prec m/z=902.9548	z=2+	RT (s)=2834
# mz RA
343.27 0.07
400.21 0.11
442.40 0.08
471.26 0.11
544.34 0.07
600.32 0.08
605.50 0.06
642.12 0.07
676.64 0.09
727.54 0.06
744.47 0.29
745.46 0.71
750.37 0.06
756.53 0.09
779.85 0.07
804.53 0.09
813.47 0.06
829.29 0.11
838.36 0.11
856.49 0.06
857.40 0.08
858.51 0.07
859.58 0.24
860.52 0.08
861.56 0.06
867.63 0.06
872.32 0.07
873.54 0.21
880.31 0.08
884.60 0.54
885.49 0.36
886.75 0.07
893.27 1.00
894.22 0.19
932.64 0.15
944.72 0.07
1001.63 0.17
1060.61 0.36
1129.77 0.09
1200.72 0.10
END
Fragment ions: 745.46 y7 | 873.54 y8 | 944.72 y9 | 1001.63 y10 | 1129.77 y11 | 1200.72 y12 | 867.63 y16^2+ | 605.50 b5 | 676.64 b6 | 804.53 b7 | 861.56 b8 | 932.64 b9 | 1060.61 b10 | 544.34 y5-NH3 | 727.54 y7-H2O | 856.49 y8-NH3
Possible sequences:
1. AAYWLAQGAQPSDTVAR [firm]
Mods: none; Formula: C80H121N23O25; Theoretical neutral mass: 1803.8904 Da; Intensity explained: 37%; Bonds covered: 7 of 16; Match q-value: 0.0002

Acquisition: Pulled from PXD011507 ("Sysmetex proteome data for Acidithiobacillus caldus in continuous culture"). The sample analysed here came from Acidithiobacillus caldus. Conditions of this sample: strain: DSM 8584; genome: GCF_000175575.2; setting: axenic continuous culture, 38 °C; medium: Mackintosh basal salt medium with 5 mM potassium tetrathionate, pH 2.0. Cleavage enzyme: trypsin. The measurements used LTQ Orbitrap Elite as the mass spectrometer and CID for fragmentation. The fragment scans are low resolution (about ±0.5 m/z).